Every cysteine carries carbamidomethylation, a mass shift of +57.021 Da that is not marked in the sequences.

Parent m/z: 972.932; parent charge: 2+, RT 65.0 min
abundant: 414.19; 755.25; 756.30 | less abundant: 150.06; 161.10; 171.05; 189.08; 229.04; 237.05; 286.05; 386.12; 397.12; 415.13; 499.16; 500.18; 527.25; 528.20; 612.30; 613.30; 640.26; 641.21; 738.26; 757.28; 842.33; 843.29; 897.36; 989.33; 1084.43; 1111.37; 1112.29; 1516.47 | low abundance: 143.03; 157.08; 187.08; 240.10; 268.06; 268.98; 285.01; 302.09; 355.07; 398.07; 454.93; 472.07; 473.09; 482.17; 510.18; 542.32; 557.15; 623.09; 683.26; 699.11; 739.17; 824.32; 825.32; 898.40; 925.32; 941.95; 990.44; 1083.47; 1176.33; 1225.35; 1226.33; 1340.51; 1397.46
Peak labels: b6 755.25; b3 414.19; a5 612.30; b4 527.25; b5 640.26; a4 499.16; y2 237.05; b6-NH3 738.26; b7 842.33; b3-NH3 397.12; y1 150.06; a3 386.12; b4 isotope 528.20; b3 isotope 415.13; b7 isotope 843.29; b8 989.33; b2 285.01; b7-H2O 824.32; b4-NH3 510.18; b6-NH3 isotope 739.17; b8 isotope 990.44; y5 542.32; b2-NH3 268.06
Call: RQEIIDSM[Oxidation]GENNGFTSM (almost certain, 99%)
PTMs: oxidation on M8; Elemental formula: C78H125N23O31S2; Neutral mass: 1943.849 Da; Termini: one end was not made by the enzyme; Residues the ladder does not order: R1-Q2, G9-N12, G13-T15

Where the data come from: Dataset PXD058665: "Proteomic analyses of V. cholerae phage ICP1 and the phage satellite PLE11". Species listed for the study: Vibrio cholerae O1 biovar El Tor str. N16961 and Vibrio phage ICP1_2006_E. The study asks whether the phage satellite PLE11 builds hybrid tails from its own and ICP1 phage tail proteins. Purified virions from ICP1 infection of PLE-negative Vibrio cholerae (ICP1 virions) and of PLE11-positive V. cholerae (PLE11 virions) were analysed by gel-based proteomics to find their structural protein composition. Recorded for this sample: strain: ICP1_2006_Dha_E deltaCRISPR deltacas2-3; material: purified ICP1 virions; genotype: PLE-negative host; treatment: infection with ICP1_2006_Dha_E deltaCRISPR deltacas2-3 at MOI 2.5. Digestion protease: trypsin. Setup: Orbitrap Fusion Lumos, HCD. Fragments were measured at unit resolution, so match them within 0.5 m/z.